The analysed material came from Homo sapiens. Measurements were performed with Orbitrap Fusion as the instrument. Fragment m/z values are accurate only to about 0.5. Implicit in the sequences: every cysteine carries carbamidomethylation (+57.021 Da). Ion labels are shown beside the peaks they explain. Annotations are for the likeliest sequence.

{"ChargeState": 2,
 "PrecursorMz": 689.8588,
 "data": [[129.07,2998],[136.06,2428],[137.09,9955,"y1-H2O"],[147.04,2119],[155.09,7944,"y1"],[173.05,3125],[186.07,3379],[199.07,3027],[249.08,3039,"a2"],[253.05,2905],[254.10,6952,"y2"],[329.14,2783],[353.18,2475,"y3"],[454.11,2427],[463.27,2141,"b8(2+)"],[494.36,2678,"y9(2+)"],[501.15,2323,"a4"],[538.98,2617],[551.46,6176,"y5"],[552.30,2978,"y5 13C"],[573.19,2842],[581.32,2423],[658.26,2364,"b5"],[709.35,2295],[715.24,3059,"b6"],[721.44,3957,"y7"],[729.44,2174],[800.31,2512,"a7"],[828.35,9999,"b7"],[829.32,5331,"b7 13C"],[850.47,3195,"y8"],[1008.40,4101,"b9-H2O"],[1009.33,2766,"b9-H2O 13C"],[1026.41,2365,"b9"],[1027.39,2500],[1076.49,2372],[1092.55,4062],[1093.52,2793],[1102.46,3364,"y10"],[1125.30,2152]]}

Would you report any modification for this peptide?
Yes, specifically a heavy SILAC label on K12.

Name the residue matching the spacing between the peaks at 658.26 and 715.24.
Peak-to-peak difference 56.98; matches glycine (G), residue mass 57.02.

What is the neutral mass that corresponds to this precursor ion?
The value is 1377.703 Da, the product of (m/z − 1.00728) and 2.

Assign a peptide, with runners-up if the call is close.
FEDHEGLPTVVK(+8) (0.99)

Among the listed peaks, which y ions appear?
y1, y2, y3, y5, y7, y8, y9 and y10.

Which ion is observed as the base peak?
m/z 828.35 is assigned as b7, that is, the first 7 residues (FEDHEGL), charge 1+.